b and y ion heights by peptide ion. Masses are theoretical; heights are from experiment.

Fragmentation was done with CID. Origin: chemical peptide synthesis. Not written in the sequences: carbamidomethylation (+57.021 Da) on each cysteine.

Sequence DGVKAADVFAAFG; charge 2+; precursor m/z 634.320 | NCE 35
[
223.108 : 9 = y2+
294.145 : 2 = y3+
365.182 : 2 = y4+
452.232 : 2 = b9++
487.751 : 20 = b10++
512.250 : 8 = y5+
523.269 : 89 = b11++
542.293 : 4 = b6+
576.806 : 2 = y12++
596.803 : 100 = b12++
611.319 : 3 = y6+
657.320 : 1 = b7+
726.346 : 2 = y7+
756.389 : 9 = b8+
903.457 : 7 = b9+
974.494 : 7 = b10+
1045.531 : 45 = b11+
]

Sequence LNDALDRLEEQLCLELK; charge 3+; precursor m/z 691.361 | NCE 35
[
228.134 : 6 = b2+
260.197 : 8 = y2+
331.681 : 3 = y5++
343.161 : 7 = b3+
388.223 : 2 = y6++
389.239 : 6 = y3+
399.709 : 2 = b7++
414.198 : 7 = b4+
452.252 : 6 = y7++
456.251 : 3 = b8++
502.324 : 7 = y4+
516.773 : 4 = y8++
520.772 : 5 = b9++
527.282 : 13 = b5+
581.295 : 7 = y9++
585.293 : 22 = b10++
637.837 : 9 = y10++
642.309 : 24 = b6+
649.323 : 38 = b11++
662.354 : 40 = y5+
705.865 : 6 = b12++
715.887 : 7 = y11++
773.401 : 25 = y12++
775.438 : 17 = y6+
785.880 : 4 = b13++
798.410 : 3 = b7+
829.943 : 31 = y13++
842.422 : 11 = b14++
865.461 : 38 = y14++
903.497 : 16 = y7+
906.943 : 100 = b15++
911.495 : 8 = b8+
922.975 : 73 = y15++
963.485 : 10 = b16++
979.996 : 23 = y16++
1032.539 : 8 = y8+
1040.537 : 6 = b9+
1161.582 : 1 = y9+
1297.638 : 2 = b11+
]

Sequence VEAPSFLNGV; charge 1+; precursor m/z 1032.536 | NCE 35
[
397.208 : 30 = b4+
549.303 : 7 = y5+
631.309 : 11 = b6+
733.388 : 100 = y7+
744.393 : 37 = b7+
804.425 : 67 = y8+
858.436 : 26 = b8+
915.457 : 15 = b9+
]

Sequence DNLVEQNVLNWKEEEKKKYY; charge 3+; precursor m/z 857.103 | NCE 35
[
343.161 : 11 = b3+
345.145 : 1 = y2+
442.230 : 4 = b4+
473.239 : 2 = y3+
571.272 : 1 = b5+
601.334 : 2 = y4+
622.830 : 2 = y9++
715.869 : 2 = y10++
729.429 : 2 = y5+
772.891 : 5 = y11++
813.374 : 2 = b7+
829.433 : 11 = y12++
878.967 : 4 = y13++
912.442 : 2 = b8+
935.989 : 10 = y14++
1000.018 : 27 = y15++
1025.526 : 1 = b9+
1049.034 : 4 = b17++
1064.539 : 54 = y16++
1113.082 : 4 = b18++
1114.073 : 100 = y17++
1116.557 : 2 = y8+
1170.615 : 16 = y18++
]

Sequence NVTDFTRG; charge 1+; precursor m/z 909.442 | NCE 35
[
333.188 : 2 = y3+
430.193 : 3 = b4+
480.257 : 100 = y4+
577.262 : 7 = b5+
595.283 : 8 = y5+
678.309 : 7 = b6+
696.331 : 2 = y6+
795.400 : 3 = y7+
834.410 : 40 = b7+
]

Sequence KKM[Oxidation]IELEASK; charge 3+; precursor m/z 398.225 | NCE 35
[
129.102 : 22 = b2++
147.113 : 11 = y1+
234.145 : 11 = y2+
259.162 : 6 = b4++
274.158 : 22 = y5++
305.182 : 56 = y3+
323.683 : 22 = b5++
380.225 : 17 = b6++
434.225 : 72 = y4+
444.747 : 11 = b7++
480.265 : 11 = b8++
517.317 : 6 = b4+
523.781 : 39 = b9++
532.786 : 44 = y9++
547.309 : 100 = y5+
646.359 : 6 = b5+
676.351 : 11 = y6+
]

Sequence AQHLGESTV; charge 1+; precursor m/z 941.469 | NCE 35
[
337.162 : 20 = b3+
450.246 : 34 = b4+
507.267 : 12 = b5+
605.314 : 12 = y6+
636.310 : 83 = b6+
723.342 : 43 = b7+
742.373 : 100 = y7+
824.390 : 41 = b8+
870.432 : 2 = y8+
]